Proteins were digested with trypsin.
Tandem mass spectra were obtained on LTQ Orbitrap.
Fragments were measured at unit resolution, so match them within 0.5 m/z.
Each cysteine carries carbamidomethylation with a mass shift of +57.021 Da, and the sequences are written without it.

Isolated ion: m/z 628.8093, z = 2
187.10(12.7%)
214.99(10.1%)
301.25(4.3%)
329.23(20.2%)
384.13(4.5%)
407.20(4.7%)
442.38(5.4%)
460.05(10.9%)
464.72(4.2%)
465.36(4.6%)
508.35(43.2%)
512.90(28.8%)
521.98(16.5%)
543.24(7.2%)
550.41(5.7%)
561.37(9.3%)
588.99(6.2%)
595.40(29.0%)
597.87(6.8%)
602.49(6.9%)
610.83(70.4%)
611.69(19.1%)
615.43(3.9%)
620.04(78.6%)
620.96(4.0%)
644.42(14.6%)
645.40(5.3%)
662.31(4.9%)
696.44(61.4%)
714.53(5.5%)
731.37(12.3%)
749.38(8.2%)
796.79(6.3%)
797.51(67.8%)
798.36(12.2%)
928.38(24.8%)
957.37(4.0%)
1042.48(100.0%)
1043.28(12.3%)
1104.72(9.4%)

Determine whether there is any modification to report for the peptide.
Modified: yes (a heavy SILAC label on K11).

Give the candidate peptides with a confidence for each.
TLNMTTSPEEK(+6.02) (0.99)

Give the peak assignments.
187.10 a2, 301.25 a3, 329.23 b3, 442.38 b4-H2O, 464.72 y8^2+, 508.35 y4, 512.90 y9-H2O^2+, 521.98 y9^2+, 543.24 b5-H2O, 561.37 b5, 595.40 y5, 620.04 p-H2O^2+, 644.42 b6-H2O, 662.31 b6, 696.44 y6, 731.37 b7-H2O, 749.38 b7, 797.51 y7, 798.36 y7 M+1, 928.38 y8, 957.37 b9-H2O, 1042.48 y9, 1043.28 y9 M+1, 1104.72 b10